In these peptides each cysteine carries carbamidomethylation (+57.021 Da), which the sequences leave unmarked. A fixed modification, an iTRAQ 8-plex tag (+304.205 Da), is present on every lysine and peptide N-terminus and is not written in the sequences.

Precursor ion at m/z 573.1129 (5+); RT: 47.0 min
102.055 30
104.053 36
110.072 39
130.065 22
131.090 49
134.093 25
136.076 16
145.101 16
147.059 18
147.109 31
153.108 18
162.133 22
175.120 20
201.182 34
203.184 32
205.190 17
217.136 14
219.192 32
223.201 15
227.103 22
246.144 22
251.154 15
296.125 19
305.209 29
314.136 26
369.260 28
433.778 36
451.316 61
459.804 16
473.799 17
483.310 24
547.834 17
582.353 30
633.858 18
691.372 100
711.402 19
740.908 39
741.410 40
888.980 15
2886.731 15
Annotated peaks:
y1 +K	451.316
y2 +M	582.353
y3 +E	711.402
b1(2+) +K	369.260
b2(2+) +E	433.778
b3(2+) +V	483.310
b4(2+) +E	547.834
b6(2+) +GD	633.858
b7(2+) +D	691.372
b8(2+) +V	740.908
imm. E	102.055
imm. M	104.053
cleaved tag	305.209
b8(2+) 13C	741.410
Peptide: KEVEGDDVPESIMLEMK (prob. 0.99)
Formula: C103[13C]21H209N28[15N]3O40S2
Calculated monoisotopic mass: 2860.5330 Da
Error: -1.7 ppm
Intensity explained: 46%
Bonds covered: 10 of 16
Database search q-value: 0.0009
Observed mass: 2860.528 Da
Order not shown by the fragments: G5-D6, P9-L14

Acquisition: Origin (species): Capra hircus. The sample: strain: Anhui white goat; material: ovary; itraq mix: prepubertal and pubertal ovaries. Peptides were generated by digestion with trypsin. The measurements were made on Q Exactive HF.